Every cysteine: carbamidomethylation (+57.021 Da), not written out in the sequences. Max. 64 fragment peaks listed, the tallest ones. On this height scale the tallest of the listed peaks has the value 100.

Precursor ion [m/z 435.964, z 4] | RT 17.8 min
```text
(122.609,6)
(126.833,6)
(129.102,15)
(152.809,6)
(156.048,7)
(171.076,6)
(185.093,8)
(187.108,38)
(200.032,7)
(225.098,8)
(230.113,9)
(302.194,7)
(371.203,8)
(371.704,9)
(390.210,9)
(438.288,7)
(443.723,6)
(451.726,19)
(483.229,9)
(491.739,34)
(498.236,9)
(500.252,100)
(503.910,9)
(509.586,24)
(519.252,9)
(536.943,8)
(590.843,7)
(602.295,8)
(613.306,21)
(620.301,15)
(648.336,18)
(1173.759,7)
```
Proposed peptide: DVRQNEPSGRSREPN (almost certain)
Modifications: none | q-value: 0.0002 | From protein: Protein shuttle craft (LOC113492111, A0A7E5VAD5) | Species: Trichoplusia ni | Measured neutral mass: 1739.827 Da
Assignments: int. PS = 185.093; a2 = 187.108; y2 = 230.113; b3 = 371.203; y8^2 = 451.726; b9-H2O^2 = 483.229; y9-NH3^2 = 491.739; y4-NH3 = 498.236; y9^2 = 500.252; y13^3 = 509.586; y5 = 602.295; b5 = 613.306

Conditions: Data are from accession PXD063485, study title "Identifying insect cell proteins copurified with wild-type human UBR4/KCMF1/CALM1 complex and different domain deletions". The sample derives from Trichoplusia ni. Sample details: strain: High Five cells; material: purified recombinant human UBR4/KCMF1/CALM1 complex with copurified insect proteins; extract: HisTrap affinity and size-exclusion purification. Peptides were generated by digestion with Asp-N. Mass spectrometer Orbitrap Exploris 480, fragmentation HCD.